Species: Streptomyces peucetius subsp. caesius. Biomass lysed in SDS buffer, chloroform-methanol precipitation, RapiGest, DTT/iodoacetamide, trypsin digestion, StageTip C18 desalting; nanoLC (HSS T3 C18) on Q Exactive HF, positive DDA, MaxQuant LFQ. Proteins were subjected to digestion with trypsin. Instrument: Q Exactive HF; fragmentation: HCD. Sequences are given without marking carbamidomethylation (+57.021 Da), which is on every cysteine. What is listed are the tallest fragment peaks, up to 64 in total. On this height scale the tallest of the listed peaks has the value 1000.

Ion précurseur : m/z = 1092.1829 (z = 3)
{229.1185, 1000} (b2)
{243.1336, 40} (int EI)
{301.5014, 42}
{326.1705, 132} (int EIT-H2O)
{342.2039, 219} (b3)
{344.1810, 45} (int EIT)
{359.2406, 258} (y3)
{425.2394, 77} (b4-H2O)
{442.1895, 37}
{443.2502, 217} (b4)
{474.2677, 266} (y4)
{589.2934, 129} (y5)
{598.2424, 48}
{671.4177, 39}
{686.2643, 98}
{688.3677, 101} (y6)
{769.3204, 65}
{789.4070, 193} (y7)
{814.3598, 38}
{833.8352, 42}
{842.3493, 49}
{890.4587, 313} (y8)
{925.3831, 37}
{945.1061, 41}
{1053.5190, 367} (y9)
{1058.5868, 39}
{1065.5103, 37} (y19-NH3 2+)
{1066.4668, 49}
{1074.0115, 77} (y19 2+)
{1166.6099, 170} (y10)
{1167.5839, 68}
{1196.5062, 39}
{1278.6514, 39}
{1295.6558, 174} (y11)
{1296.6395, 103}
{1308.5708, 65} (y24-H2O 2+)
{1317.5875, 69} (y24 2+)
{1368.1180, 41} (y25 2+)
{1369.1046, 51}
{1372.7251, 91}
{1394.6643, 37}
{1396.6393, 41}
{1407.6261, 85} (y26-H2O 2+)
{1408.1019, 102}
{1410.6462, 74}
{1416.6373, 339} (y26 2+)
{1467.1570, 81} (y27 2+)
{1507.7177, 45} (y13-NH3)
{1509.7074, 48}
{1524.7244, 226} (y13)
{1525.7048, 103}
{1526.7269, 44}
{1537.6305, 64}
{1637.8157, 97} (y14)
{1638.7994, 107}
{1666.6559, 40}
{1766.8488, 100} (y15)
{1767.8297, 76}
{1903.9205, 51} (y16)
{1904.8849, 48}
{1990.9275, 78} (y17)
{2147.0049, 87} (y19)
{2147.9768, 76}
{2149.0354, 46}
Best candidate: VEITPTGGEEDGVSHEINDELYTTVDDALR
Posterior probability: 0.50
Close rivals: VEITPTGGEEDGVSHEINDELYTTVDDAIR [0.50]